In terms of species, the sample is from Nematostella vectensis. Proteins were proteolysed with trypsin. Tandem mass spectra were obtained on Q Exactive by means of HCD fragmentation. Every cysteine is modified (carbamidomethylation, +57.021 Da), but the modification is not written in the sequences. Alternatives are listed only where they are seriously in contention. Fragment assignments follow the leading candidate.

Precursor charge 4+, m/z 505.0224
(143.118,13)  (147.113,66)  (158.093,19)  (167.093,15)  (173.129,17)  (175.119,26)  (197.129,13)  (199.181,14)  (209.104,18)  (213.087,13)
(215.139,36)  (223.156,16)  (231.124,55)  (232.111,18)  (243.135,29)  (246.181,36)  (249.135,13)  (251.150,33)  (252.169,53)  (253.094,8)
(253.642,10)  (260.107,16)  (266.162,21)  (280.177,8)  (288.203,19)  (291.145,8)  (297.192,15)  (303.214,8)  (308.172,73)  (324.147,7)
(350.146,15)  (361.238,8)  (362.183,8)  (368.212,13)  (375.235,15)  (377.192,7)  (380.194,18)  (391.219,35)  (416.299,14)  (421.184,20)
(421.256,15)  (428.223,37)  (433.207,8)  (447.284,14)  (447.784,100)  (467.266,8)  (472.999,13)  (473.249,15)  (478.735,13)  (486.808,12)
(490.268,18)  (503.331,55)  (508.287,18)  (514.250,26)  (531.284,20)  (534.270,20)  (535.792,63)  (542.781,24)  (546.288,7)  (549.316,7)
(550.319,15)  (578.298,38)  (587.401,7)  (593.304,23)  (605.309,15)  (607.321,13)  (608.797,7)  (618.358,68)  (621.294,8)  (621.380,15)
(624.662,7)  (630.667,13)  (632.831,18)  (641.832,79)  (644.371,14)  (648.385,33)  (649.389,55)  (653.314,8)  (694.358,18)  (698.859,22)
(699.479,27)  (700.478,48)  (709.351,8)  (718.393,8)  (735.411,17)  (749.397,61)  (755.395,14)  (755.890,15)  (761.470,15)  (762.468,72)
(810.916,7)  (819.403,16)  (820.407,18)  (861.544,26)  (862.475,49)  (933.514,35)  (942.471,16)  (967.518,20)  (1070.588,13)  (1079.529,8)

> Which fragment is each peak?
{"y1 +K": 147.113, "y2 +R": 303.214, "y3 +L": 416.299, "y4 +S": 503.331, "y4^2": 252.169, "y5 +D": 618.358, "y6 +M": 749.397, "y7 +I": 862.475, "y8 +A": 933.514, "y8^2": 467.266, "y9 +H": 1070.588, "y9^2": 535.792, "y10^2 +D": 593.304, "y11^2 +P": 641.832, "y11^3": 428.223, "y12^2 +N": 698.859, "y13^2 +I": 755.395, "y16^4 +HLE": 472.999, "b2 +KH": 266.162, "b4 +LE": 508.287, "b5 +I": 621.380, "b6 +N": 735.411, "b6^2": 368.212, "b9^2 +PDH": 542.781, "b10^2 +A": 578.298, "y11-H2O^2": 632.831, "y14-H2O^2": 810.916, "b2-NH3": 249.135, "b3-H2O": 361.238, "b6-NH3": 718.393, "b9-NH3^2": 534.270, "internal PDH": 350.146, "internal HLE-H2O": 362.183, "internal HLE": 380.194, "internal PDHA": 421.184, "y16^4 M+1": 473.249, "y13^2 M+1": 755.890}

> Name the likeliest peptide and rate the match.
KHLEINPDHAIMDSLRK [confident, 99%]